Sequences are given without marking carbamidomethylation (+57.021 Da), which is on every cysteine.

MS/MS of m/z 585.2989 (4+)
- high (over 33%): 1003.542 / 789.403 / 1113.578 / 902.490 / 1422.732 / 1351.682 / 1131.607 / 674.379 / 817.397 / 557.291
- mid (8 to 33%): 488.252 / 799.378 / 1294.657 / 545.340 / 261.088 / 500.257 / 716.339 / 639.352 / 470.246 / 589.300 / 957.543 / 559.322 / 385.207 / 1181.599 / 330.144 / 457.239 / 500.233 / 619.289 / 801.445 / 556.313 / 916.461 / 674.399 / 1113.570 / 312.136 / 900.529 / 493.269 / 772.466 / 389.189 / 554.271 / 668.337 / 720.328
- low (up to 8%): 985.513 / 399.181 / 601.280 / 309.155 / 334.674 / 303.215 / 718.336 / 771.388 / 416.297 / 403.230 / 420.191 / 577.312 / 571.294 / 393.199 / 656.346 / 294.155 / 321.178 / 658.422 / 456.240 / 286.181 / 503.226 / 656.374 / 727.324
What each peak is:
b2	261.088
y2	303.215
b3	389.189
y3	416.297
b4-H2O	470.246
b4	488.252
y8-H2O²⁺	493.269
y4	545.340
y9-H2O²⁺	557.291
y5-H2O	656.374
b12²⁺	668.337
y5	674.379
b6	716.339
y6-H2O	771.388
y6	789.403
b7-H2O	799.378
b7	817.397
y7	902.490
b8	916.461
y8-H2O	985.513
y8	1003.542
y9-H2O	1113.578
y9	1131.607
y10	1294.657
y11	1351.682
y12	1422.732
Best candidate: MEKVPMTVAGYQTLDEELKR (0.99)
Mods: none; Mass error: -1.9 ppm; Explained intensity: 70%; Bonds covered: 16 of 19; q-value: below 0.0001; Organism: Caulobacter vibrioides; Residues whose order the peaks leave open: M1-E2, P5-M6, K19-R20

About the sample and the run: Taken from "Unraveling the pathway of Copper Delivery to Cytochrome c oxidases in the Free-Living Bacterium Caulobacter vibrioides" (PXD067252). Sample organism: Caulobacter vibrioides NA1000. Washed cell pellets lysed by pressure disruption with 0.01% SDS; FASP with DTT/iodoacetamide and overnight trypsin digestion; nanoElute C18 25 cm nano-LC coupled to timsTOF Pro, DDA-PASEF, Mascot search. Recorded for this sample: strain: NA1000; material: whole cells. The protease here was trypsin. The mass spectrometer used for acquisition was timsTOF Pro.